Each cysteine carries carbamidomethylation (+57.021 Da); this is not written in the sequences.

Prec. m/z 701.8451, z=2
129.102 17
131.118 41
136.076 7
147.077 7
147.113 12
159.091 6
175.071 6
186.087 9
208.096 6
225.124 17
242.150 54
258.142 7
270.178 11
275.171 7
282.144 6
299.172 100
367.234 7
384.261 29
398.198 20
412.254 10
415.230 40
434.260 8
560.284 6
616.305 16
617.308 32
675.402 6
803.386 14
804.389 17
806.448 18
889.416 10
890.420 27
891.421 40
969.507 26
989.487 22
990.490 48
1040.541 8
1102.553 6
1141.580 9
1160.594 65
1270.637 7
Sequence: SSSTAFM[Oxidation]QLSSLK (good, 90%)
Theoretical neutral mass: 1401.6810 Da | Matched intensity: 12% | Protein match: Igh protein (Igh, Q6PF95) | Location: 94-106 | Neutral mass: 1401.676 Da | Stretches of unproven order: F6-M7, Q8-L9, S10-L12
Fragment ions: 129.102 [y1-H2O+], 147.077 [a2+], 147.113 [y1+], 175.071 [b2+], 434.260 [y4+], 675.402 [y6+], 969.507 [y8+], 1040.541 [y9+], 1141.580 [y10+]

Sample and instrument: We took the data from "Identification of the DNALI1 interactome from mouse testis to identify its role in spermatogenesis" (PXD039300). Source species: Mus musculus. Recorded for this sample: material: testis; genotype: wild type; treatment: anti-DNALI1 immunoprecipitation; extract: anti-DNALI1 immunoprecipitate; method: Orbitrap Fusion HCD DDA. Protein digestion was performed with trypsin. The software merged each recognised isotope cluster into one peak at charge 1.